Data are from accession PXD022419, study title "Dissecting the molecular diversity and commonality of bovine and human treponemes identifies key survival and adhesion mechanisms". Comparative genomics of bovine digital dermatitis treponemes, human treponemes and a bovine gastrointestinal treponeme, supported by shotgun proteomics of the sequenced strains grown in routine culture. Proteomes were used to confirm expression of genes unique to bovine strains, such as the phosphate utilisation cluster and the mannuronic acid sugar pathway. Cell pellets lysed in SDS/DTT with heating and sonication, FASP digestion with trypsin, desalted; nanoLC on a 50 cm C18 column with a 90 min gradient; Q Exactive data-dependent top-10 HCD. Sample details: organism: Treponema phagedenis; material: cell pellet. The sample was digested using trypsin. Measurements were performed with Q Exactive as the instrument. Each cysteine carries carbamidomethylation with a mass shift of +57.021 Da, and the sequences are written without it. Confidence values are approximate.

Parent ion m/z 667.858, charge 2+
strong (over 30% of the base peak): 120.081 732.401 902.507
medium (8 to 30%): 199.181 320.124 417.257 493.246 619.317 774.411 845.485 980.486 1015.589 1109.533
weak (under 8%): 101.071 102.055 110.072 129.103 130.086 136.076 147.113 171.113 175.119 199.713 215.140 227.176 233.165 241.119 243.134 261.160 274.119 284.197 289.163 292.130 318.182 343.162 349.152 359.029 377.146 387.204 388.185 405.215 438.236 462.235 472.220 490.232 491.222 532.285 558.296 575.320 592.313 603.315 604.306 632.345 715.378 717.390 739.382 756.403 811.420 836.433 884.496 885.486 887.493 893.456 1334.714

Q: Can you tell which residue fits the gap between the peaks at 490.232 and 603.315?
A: That is a gap of 113.083, so it matches leucine or isoleucine (L/I) (residue mass 113.084).

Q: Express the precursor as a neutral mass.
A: 1333.701 Da, where the mass equals 2 times (m/z − 1.00728).

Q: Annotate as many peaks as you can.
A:
147.11,y1 +K
417.26,y3 +NR
532.29,y4 +D
619.32,y5 +S
732.40,y6 +I
845.49,y7 +L
902.51,y8 +G
1015.59,y9 +I
320.12,b3 +GDF
490.23,b5 +IG
603.32,b6 +L
129.10,y1-H2O
130.09,y1-NH3
715.38,y6-NH3
884.50,y8-H2O
885.49,y8-NH3
472.22,b5-H2O
292.13,a3
462.24,a5
575.32,a6
1334.71,prec
171.11,int. IG
233.17,int. FI-CO
261.16,int. FI
284.20,int. IGL
318.18,int. FIG
120.08,imm F

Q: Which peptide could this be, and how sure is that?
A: GDFIGLISDNRK - firm, 99%
Probable co-eluting peptide: ILESGPFVSCVK (2+, m/z 668.36): b2 227.18, y4 493.25, y5 592.31, y6 739.38, y7 836.43, y8 893.46, y9 980.49, y10 1109.53